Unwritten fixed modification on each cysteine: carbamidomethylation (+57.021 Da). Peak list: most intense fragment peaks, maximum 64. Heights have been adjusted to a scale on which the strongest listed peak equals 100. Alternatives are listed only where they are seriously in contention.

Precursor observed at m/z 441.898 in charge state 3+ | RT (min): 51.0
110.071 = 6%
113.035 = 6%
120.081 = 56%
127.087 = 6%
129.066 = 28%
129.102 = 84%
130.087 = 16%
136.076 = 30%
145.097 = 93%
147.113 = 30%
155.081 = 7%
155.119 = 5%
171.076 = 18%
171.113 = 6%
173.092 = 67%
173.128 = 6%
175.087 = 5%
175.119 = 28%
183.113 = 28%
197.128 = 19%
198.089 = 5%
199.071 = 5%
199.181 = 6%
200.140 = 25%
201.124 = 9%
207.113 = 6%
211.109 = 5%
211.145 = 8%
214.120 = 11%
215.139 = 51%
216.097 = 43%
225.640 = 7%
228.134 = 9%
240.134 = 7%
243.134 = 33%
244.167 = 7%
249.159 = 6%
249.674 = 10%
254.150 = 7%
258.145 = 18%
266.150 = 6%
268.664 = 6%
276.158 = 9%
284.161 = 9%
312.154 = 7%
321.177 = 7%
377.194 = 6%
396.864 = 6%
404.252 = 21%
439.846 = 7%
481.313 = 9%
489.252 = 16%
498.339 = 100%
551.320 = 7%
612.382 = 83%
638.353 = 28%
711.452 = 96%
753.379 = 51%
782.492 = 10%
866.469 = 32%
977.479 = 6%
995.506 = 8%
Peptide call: TNLELDSFKEK
Certainty: almost certain
PTMs: none; Molecular formula: C58H94N14O21; Calculated mass: 1322.6718 Da; Backbone bonds with an ion: 9 of 10; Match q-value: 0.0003; Observed mass: 1322.672 Da
What each peak is: {"120.081": "immonium F", "129.102": "y(1)-H2O", "130.087": "y(1)-NH3", "147.113": "y(1)", "198.089": "b(2)-H2O", "199.071": "b(2)-NH3", "216.097": "b(2)", "258.145": "y(2)-H2O", "276.158": "y(2)", "312.154": "b(3)-NH3", "377.194": "y(6)++", "404.252": "y(3)", "489.252": "y(8)-H2O++", "551.320": "y(4)", "638.353": "y(5)", "753.379": "y(6)", "866.469": "y(7)", "995.506": "y(8)"}
Looks chimeric with: TAVNPLLR/2 at m/z 442.27, with b(2) 173.092, y(1) 175.119, y(4) 498.339, y(5) 612.382, y(6) 711.452, y(7) 782.492

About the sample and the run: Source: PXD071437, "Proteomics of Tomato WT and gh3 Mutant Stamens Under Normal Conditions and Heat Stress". Species: Solanum lycopersicum. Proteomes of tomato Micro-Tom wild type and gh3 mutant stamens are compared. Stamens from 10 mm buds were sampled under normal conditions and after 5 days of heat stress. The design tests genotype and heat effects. Conditions of this sample: strain: Micro-Tom; material: stamens from 10 mm floral buds. Digestion of the proteins employed trypsin. MS used: Q Exactive.